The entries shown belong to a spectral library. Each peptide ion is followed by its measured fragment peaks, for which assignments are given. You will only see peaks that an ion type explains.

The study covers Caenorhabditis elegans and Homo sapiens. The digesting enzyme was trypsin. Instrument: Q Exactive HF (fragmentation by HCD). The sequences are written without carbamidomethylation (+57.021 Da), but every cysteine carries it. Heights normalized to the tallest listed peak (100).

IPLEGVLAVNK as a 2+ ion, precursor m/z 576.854
84.045=12 [imm. E-H2O]
84.081=13 [imm. K-NH3]
86.097=98 [imm. L/I]
102.055=20 [imm. E]
129.102=42 [y1-H2O]
130.087=13 [y1-NH3]
147.113=21 [y1]
157.133=9 [int. LA-CO]
171.113=8 [int. AV]
183.149=100 [a2]
185.128=6 [int. LA]
211.144=76 [b2]
244.129=14 [y2-NH3]
261.156=43 [y2]
270.181=7 [int. GVL]
286.140=6 [int. EGV]
300.157=5 [int. LEG]
340.186=26 [int. PLE]
341.217=10 [int. GVLA]
360.226=16 [y3]
397.209=11 [int. PLEG]
399.225=7 [int. LEGV]
431.262=19 [y4]
496.276=9 [int. PLEGV]
520.312=40 [y10(2+)]
544.348=13 [y5]
581.362=8 [a6]
609.360=10 [b6]
700.435=28 [y7]
811.464=6 [y8-H2O]
829.479=49 [y8]
942.566=29 [y9]
1039.615=8 [y10]
Estimated confidence: 99%

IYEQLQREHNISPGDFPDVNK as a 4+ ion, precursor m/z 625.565
244.130=20 [y2-NH3]
249.160=44 [a2]
261.155=35 [y2]
270.107=34 [int. PGD]
286.656=63 [y5(2+)]
312.156=20 [int. PDV]
360.227=30 [y3]
475.243=20 [y4]
572.304=100 [y5]
599.305=20 [b9(2+)]
656.327=88 [b10(2+)]
712.872=30 [b11(2+)]
747.376=20 [b12-H2O(2+)]
756.389=35 [b12(2+)]
834.390=21 [y7]
890.938=36 [b15(2+)]
988.461=17 [y9]
Estimated confidence: 99%

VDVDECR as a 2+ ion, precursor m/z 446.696
72.081=100 [imm. V]
84.045=8 [imm. E-H2O]
88.040=8 [imm. D]
102.055=10 [imm. E]
158.092=7 [y1-NH3]
175.119=23 [y1]
187.107=25 [a2]
215.103=24 [b2]
318.123=7 [y2-NH3]
335.149=10 [y2]
464.196=14 [y3]
579.220=18 [y4]
678.292=20 [y5]
793.317=20 [y6]
Estimated confidence: 99%

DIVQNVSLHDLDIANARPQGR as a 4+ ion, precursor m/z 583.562
175.119=11 [y1]
186.124=6 [int. NV-CO]
201.124=100 [a2]
211.108=7 [b2-H2O]
214.119=5 [int. NV]
228.134=14 [int. VQ]
229.118=29 [b2]
243.108=6 [int. QN]
253.093=5 [int. HD]
342.176=10 [int. VQN]
457.254=8 [y4]
481.203=3 [int. HDLD]
488.255=21 [y13(3+)]
491.781=30 [y9(2+)]
525.951=5 [y14(3+)]
549.297=6 [y10(2+)]
554.961=8 [y15(3+)]
587.982=5 [y16(3+)]
605.837=24 [y11(2+)]
625.999=6 [y17(3+)]
663.345=62 [y12(2+)]
668.681=4 [y18(3+)]
701.705=5 [y19(3+)]
723.363=4 [b13-NH3(2+)]
731.880=45 [b13(2+)]
788.422=19 [y14(2+)]
823.426=5 [y15-NH3(2+)]
831.939=39 [y15(2+)]
881.474=11 [y16(2+)]
938.493=16 [y17(2+)]
982.548=4 [y9]
Estimated confidence: 99%

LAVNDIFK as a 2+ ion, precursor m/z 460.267
72.081=12 [imm. V]
84.081=8 [imm. K-NH3]
86.097=100 [imm. L/I]
120.081=11 [imm. F]
129.103=11 [y1-H2O]
130.087=7 [y1-NH3]
143.118=3 [int. AV-CO]
147.113=14 [y1]
157.134=24 [a2]
171.113=3 [int. AV]
185.129=14 [b2]
214.119=2 [int. VN]
230.077=3 [int. ND]
294.181=12 [y2]
329.146=13 [int. VND]
343.161=5 [int. NDI]
400.183=6 [int. AVND]
407.268=3 [y3]
513.270=2 [b5]
522.295=2 [y4]
636.336=5 [y5]
735.402=9 [y6]
806.442=7 [y7]
Estimated confidence: 99%